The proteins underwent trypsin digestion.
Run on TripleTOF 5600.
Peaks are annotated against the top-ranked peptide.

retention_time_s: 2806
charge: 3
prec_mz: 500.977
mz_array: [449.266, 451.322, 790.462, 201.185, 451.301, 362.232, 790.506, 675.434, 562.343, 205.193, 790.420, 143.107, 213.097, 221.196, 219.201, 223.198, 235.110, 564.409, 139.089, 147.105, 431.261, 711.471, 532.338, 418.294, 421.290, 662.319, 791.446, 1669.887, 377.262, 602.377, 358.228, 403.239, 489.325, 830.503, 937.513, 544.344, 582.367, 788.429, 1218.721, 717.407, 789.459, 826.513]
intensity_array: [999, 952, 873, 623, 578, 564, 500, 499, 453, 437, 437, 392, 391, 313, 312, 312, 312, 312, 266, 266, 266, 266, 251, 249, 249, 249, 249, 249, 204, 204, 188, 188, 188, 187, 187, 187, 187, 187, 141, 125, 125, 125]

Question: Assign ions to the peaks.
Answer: 451.322 [y1], 564.409 [y2], 711.471 [y3], 826.513 [y4], 362.232 [b1], 449.266 [b2], 562.343 [b3], 675.434 [b4], 790.462 [b5], 937.513 [b6], 431.261 [b2-H2O], 544.344 [b3-H2O]

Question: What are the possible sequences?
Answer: [iTRAQ8plex]-GSLLDFLK[iTRAQ8plex] [0.99]

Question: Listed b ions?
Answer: b1, b2, b3, b4, b5 and b6.

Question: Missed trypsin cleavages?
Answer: The peptide contains none.